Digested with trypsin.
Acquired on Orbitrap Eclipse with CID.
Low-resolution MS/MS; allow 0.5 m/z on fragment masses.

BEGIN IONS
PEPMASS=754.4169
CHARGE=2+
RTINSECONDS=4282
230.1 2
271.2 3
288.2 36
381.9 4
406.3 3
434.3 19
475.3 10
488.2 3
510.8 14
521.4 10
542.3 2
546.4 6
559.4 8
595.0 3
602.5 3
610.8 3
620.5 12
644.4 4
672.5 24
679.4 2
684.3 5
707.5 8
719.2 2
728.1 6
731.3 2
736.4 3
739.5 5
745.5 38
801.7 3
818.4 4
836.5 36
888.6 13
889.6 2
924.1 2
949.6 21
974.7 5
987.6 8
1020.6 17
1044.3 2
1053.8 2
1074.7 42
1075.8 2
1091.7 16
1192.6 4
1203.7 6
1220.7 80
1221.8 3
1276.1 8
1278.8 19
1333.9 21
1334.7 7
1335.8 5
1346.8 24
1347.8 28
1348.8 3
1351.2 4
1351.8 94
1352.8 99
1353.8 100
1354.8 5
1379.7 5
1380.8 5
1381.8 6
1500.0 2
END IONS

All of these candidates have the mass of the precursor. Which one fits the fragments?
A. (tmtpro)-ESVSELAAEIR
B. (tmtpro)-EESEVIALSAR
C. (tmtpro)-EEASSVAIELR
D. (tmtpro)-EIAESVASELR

Candidate A. Totals of matched b and y ions: 18 for A, 3 for B, 6 for C and 6 for D.

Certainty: high
Annotation: y2 288.2, y5 559.4, y6 672.5, y7 801.7, y8 888.6, y9 987.6, y10 1074.7, b1 434.3, b2 521.4, b3 620.5, b4 707.5, b5 836.5, b6 949.6, b7 1020.6, b8 1091.7, b9 1220.7, b10 1333.9, y5-NH3 542.3, b3-H2O 602.5, b5-H2O 818.4, b9-NH3 1203.7, a1 406.3, a4 679.4, a9 1192.6, parent-H2O(2+) 745.5, y8 isotope 889.6, y10 isotope 1075.8, b9 isotope 1221.8, b10 isotope 1334.7